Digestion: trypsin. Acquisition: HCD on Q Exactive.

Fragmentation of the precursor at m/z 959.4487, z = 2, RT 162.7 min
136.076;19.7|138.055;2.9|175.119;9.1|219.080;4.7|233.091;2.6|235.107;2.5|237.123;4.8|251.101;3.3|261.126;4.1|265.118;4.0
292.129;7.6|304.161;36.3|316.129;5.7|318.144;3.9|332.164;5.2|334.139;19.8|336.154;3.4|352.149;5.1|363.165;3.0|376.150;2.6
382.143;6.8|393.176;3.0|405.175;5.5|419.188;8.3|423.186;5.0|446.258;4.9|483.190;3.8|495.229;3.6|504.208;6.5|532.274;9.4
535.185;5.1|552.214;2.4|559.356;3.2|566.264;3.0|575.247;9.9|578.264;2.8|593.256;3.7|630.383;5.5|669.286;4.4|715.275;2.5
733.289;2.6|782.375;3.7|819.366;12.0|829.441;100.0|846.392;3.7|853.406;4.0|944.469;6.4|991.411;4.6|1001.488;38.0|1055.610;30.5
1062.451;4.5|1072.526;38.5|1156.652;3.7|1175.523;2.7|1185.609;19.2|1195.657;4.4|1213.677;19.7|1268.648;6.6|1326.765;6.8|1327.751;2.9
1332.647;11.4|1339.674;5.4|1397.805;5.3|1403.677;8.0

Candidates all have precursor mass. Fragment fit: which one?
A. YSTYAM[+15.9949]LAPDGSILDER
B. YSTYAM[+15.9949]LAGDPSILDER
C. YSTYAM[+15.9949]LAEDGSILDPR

B, which is YSTYAM[+15.9949]LAGDPSILDER.

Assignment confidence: 99%
Fragment ions: 175.119 y1 +R, 304.161 y2 +E, 419.188 y3 +D, 532.274 y4 +L, 829.441 y7 +PSI, 944.469 y8 +D, 1001.488 y9 +G, 1072.526 y10 +A, 1185.609 y11 +L, 1332.647 y12 +M[+15.9949], 1403.677 y13 +A, 251.101 b2 +YS, 352.149 b3 +T, 733.289 b6 +YAM[+15.9949], 1268.648 y12-CH4SO, 233.091 b2-H2O, 334.139 b3-H2O, 669.286 b6-CH4SO, 715.275 b6-H2O, 782.375 b7-CH4SO, 853.406 b8-CH4SO, 219.080 internal AM[+15.9949], 235.107 internal YA, 237.123 internal TY-CO, 261.126 internal M[+15.9949]L, 265.118 internal TY, 318.144 internal TYA-H2O, 332.164 internal AM[+15.9949]L, 336.154 internal TYA, 382.143 internal YAM[+15.9949], 423.186 internal STYA, 483.190 internal TYAM[+15.9949], 495.229 internal YAM[+15.9949]L, 136.076 immonium Y